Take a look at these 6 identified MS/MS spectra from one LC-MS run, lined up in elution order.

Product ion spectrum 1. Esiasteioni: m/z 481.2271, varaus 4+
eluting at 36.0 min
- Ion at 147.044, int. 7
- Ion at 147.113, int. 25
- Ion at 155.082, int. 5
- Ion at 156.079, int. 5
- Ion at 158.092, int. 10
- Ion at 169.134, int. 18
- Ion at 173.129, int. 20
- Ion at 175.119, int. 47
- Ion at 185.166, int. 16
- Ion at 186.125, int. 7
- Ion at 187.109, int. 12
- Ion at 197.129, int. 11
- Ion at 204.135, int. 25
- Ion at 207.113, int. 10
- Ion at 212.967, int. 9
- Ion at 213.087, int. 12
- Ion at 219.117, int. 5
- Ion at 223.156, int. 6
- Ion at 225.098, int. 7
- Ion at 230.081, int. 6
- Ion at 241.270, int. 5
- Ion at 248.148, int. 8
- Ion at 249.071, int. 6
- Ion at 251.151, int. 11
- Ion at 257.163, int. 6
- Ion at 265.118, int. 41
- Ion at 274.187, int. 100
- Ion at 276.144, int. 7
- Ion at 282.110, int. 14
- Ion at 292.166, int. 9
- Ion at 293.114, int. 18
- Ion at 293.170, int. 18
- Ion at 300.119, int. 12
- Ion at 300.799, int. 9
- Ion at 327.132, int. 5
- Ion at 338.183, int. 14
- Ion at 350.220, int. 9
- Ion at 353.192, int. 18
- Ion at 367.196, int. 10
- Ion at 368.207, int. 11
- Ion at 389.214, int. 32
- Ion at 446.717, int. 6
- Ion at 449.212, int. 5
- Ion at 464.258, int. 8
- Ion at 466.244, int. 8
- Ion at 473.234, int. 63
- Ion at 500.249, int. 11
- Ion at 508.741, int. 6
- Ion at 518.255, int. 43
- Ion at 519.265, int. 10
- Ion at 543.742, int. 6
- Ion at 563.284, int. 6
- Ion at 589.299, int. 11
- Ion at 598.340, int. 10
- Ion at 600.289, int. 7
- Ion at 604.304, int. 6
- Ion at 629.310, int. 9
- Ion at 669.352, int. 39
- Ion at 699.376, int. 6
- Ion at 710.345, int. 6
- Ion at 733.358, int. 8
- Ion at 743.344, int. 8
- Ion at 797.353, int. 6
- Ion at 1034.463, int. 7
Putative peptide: VLHAQC(cam)HSTPDSAEDVR
Match probability: 0.90
Mods: carbamidomethylation on C6; Elemental formula: C78H124N26O29S; Mass error: +2.3 ppm; Bond coverage: 6 of 16; Observed mass: 1920.879 Da
Identified fragments: y1 (175.119) | y2 (274.187) | y3 (389.214) | y4 (518.255) | y5 (589.299) | b3 (350.220) | y1-NH3 (158.092) | y2-NH3 (257.163) | y4-H2O (500.249) | b9-H2O^2 (508.741) | a2 (185.166) | internal-PDS-H2O (282.110) | internal-PDS (300.119)

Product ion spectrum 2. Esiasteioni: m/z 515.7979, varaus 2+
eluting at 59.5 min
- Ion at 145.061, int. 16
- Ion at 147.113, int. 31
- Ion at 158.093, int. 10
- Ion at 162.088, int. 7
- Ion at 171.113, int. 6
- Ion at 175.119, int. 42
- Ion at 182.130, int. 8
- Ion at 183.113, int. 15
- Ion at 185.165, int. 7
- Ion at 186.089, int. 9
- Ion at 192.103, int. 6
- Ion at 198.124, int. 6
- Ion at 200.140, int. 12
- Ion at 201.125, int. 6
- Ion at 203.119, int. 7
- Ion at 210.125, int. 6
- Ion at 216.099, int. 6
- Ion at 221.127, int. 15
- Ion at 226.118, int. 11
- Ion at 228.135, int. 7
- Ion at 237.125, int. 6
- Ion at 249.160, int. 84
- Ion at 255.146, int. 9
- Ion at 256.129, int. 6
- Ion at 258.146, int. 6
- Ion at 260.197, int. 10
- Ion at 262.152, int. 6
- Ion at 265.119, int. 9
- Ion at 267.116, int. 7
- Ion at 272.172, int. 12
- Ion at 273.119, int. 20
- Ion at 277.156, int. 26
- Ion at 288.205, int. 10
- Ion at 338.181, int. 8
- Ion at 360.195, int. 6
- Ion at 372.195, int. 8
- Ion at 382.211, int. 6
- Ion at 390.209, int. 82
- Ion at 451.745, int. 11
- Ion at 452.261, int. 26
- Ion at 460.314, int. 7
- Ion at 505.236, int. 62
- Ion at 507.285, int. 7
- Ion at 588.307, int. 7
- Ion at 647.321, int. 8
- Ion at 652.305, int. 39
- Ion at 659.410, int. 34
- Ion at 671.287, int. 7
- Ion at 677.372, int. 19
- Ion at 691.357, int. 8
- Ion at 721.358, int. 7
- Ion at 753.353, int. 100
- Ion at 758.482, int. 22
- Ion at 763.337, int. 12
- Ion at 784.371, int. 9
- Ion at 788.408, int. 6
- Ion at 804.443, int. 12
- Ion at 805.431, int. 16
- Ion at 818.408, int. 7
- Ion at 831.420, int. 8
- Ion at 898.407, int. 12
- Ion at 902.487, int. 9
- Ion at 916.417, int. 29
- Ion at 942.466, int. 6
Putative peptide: SGQVAQSILK
Match probability: 0.90
Mods: none; Elemental formula: C44H79N13O15; Mass error: -0.6 ppm; Bond coverage: 6 of 9; Observed mass: 1029.581 Da
Identified fragments: y1 (147.113) | y2 (260.197) | y4 (460.314) | y6 (659.410) | y7 (758.482) | b2 (145.061) | b3 (273.119) | precursor-NH3^2 (507.285)

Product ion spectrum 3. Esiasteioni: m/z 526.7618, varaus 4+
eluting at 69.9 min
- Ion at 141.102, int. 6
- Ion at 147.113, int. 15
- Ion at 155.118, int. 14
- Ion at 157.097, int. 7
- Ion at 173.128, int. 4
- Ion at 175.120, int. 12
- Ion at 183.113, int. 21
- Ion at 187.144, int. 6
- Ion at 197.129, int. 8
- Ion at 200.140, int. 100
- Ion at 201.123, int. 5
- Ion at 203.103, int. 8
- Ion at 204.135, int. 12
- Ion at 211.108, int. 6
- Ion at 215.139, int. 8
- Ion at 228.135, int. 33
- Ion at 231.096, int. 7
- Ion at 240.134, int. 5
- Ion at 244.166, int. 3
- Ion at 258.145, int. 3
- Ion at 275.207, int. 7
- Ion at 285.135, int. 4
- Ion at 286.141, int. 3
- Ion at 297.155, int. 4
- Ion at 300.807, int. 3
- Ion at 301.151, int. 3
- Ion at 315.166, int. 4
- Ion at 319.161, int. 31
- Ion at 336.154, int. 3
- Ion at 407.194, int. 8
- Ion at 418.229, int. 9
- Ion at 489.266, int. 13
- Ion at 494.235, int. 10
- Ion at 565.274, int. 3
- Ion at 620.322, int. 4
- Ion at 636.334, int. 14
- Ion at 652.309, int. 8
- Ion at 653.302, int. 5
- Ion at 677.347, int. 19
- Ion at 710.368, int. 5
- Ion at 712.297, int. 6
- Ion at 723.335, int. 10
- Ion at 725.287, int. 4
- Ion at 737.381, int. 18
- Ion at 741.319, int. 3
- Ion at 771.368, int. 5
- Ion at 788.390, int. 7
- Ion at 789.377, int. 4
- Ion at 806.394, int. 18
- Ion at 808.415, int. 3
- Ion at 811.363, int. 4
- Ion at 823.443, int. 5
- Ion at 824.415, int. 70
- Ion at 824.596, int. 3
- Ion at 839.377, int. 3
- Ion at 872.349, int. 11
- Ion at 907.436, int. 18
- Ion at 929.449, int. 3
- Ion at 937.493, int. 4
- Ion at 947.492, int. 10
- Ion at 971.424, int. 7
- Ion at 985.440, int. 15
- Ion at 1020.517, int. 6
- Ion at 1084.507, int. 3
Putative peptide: VGGTDGHEAFLLTEGSEEKK
Match probability: 0.99
Mods: none; Elemental formula: C90H142N24O34; Mass error: +2.9 ppm; Bond coverage: 10 of 19; Observed mass: 2103.018 Da
Identified fragments: y1 (147.113) | y2 (275.207) | y5 (620.322) | y6 (677.347) | y7 (806.394) | y8 (907.436) | y9 (1020.517) | b2 (157.097) | b4 (315.166) | b10 (971.424) | b11 (1084.507) | b19^3 (653.302) | y4-H2O^2 (258.145) | b4-H2O (297.155)
Probably mixed in: NLSTFAVDGK, charge 2, m/z 526.27; its peaks: y2 (204.135) | b2 (228.135) | y3 (319.161) | y4 (418.229) | y5 (489.266) | y6 (636.334) | y7 (737.381) | y8 (824.415) | y9 (937.493)

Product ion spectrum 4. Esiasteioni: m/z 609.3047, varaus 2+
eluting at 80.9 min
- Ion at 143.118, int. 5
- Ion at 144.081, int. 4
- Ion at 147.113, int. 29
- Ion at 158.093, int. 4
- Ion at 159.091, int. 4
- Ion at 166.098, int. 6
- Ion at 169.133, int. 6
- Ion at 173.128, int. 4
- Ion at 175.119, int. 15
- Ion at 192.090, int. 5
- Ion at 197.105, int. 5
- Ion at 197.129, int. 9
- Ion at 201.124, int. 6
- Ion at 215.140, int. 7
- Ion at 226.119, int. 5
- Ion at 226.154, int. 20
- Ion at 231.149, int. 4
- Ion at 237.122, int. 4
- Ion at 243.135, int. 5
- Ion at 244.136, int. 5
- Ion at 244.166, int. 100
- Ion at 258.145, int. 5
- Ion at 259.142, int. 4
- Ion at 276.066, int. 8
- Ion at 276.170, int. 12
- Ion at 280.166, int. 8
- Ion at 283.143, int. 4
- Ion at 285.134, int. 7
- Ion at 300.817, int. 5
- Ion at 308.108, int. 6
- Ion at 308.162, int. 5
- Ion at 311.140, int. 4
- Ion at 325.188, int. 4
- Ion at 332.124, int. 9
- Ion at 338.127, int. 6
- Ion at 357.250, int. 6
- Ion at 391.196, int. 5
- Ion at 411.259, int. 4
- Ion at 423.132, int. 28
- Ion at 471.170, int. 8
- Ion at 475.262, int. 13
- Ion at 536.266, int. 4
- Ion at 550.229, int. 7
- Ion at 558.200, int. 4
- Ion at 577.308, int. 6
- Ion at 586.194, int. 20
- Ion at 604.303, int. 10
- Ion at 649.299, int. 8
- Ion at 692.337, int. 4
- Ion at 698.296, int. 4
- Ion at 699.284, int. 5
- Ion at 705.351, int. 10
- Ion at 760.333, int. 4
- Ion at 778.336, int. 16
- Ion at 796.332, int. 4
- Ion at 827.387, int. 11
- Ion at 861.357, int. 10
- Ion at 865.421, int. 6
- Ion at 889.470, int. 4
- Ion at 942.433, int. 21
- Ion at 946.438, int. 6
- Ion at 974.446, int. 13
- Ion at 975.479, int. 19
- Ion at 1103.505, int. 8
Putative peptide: FKDC(cam)FYIPK
Match probability: 0.99
Mods: carbamidomethylation on C4; Elemental formula: C59H84N12O14S; Mass error: -0.2 ppm; Bond coverage: 6 of 8; Observed mass: 1216.595 Da
Identified fragments: y1 (147.113) | y2 (244.166) | y3 (357.250) | y7 (942.433) | b2 (276.170) | b3 (391.196) | b5 (698.296) | b6 (861.357) | b7 (974.446) | y2-H2O (226.154) | b2-NH3 (259.142) | internal-DC(cam)F (423.132) | internal-C(cam)FY (471.170) | internal-DC(cam)FY (586.194)

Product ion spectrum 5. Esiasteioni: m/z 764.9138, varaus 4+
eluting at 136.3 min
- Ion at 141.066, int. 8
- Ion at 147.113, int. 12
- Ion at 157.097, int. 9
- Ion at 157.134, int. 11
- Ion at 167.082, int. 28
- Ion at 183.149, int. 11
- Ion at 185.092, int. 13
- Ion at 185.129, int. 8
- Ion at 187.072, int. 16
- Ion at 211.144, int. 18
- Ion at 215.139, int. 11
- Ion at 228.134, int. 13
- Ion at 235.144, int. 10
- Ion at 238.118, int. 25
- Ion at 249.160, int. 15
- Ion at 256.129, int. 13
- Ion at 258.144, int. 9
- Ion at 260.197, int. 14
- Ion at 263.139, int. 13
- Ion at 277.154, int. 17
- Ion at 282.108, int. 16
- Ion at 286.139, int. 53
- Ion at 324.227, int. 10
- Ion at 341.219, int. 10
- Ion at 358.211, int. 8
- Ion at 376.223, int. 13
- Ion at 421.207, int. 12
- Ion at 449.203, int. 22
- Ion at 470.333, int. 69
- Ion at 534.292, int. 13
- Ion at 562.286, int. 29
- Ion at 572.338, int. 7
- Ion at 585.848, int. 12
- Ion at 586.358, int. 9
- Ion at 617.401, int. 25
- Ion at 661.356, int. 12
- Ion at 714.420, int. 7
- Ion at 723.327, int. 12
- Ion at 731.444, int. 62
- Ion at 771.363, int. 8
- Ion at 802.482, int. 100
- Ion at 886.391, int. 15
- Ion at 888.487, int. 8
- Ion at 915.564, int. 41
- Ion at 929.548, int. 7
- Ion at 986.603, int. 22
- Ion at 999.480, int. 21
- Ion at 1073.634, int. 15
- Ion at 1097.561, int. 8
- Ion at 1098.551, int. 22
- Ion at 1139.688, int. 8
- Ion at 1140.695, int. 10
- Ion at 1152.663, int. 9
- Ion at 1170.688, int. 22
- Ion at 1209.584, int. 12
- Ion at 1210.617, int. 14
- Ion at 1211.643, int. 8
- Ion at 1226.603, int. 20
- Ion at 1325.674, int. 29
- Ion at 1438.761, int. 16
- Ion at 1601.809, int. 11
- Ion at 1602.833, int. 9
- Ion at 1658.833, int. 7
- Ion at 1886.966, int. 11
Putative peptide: ADVYLVQVLYHVEELDPSALANFPLLK
Match probability: 0.99
Mods: none; Elemental formula: C144H222N32O41; Mass error: -0.3 ppm; Bond coverage: 17 of 26; Observed mass: 3055.626 Da
Identified fragments: y1 (147.113) | y2 (260.197) | y4 (470.333) | y5 (617.401) | y6 (731.444) | y7 (802.482) | y8 (915.564) | y9 (986.603) | y10 (1073.634) | y11 (1170.688) | y11^2 (585.848) | b2 (187.072) | b3 (286.139) | b4 (449.203) | b5 (562.286) | b6 (661.356) | b8 (888.487) | b14 (1658.833) | b16 (1886.966) | y6-NH3 (714.420) | a3 (258.144) | a4 (421.207) | a5 (534.292) | internal-PS-CO (157.097) | internal-AL-CO (157.134) | internal-PS-H2O (167.082) | internal-PL-CO (183.149) | internal-PS (185.092) | internal-AL (185.129) | internal-PL (211.144) | internal-VQ (228.134) | internal-VY-CO (235.144) | internal-PSA-H2O (238.118) | internal-YL-CO (249.160) | internal-PSA (256.129) | internal-VY (263.139) | internal-YL (277.154) | internal-PLL (324.227) | internal-LVQ (341.219) | internal-FPL (358.211) | internal-VYL (376.223)

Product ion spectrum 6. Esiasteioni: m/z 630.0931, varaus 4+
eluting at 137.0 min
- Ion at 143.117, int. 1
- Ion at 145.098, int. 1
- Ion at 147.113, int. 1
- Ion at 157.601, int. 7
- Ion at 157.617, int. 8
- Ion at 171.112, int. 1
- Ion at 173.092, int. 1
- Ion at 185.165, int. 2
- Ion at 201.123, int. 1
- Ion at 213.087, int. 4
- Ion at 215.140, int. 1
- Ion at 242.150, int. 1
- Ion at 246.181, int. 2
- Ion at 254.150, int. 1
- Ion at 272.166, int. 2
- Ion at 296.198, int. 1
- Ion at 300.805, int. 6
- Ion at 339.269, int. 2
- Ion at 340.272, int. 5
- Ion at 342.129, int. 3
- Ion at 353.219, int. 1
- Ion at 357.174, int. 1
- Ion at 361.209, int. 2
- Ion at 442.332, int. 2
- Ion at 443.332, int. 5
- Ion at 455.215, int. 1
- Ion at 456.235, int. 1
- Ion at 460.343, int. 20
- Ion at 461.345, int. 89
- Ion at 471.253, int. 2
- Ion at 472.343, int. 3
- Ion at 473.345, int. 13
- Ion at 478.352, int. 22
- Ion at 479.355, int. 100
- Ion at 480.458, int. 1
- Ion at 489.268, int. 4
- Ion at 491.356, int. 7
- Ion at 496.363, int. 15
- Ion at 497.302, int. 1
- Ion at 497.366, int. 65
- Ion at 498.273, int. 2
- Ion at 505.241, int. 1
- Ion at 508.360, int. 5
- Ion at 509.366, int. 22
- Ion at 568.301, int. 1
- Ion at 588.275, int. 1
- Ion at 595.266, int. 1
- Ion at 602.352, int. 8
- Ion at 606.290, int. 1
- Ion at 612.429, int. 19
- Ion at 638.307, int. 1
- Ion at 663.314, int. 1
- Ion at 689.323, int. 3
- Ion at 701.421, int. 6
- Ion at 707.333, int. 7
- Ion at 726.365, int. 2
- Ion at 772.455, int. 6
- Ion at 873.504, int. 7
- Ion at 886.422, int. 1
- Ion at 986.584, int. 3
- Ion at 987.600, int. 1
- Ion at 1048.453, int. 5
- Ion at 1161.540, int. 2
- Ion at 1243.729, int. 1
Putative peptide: GGFKDTTPDELLSAVLTAVLQDVK
Match probability: 0.90
Mods: none; Elemental formula: C112H185N27O38; Mass error: +2.3 ppm; Bond coverage: 15 of 23; Observed mass: 2516.343 Da
Identified fragments: y1 (147.113) | y2 (246.181) | y3 (361.209) | y4 (489.268) | y5 (602.352) | y6 (701.421) | y7 (772.455) | y8 (873.504) | y9 (986.584) | y12 (1243.729) | b5 (505.241) | b6 (606.290) | b7 (707.333) | b10 (1048.453) | b11 (1161.540) | y4-H2O (471.253) | b6-H2O (588.275) | b7-H2O (689.323)

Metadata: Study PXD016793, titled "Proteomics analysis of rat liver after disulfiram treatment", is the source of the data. Source organism: Rattus norvegicus. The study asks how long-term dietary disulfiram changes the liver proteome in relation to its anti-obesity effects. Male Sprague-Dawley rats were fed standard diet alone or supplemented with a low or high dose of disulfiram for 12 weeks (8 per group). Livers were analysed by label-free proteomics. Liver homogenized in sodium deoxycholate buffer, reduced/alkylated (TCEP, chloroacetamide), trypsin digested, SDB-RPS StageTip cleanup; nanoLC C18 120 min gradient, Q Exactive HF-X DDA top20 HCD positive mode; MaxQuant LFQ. Experimental condition: strain: Sprague-Dawley; material: liver; treatment: disulfiram; dose: 100 mg/kg body weight; medium: standard diet; time: 12 weeks. Digest: trypsin. Fragmentation mode: HCD.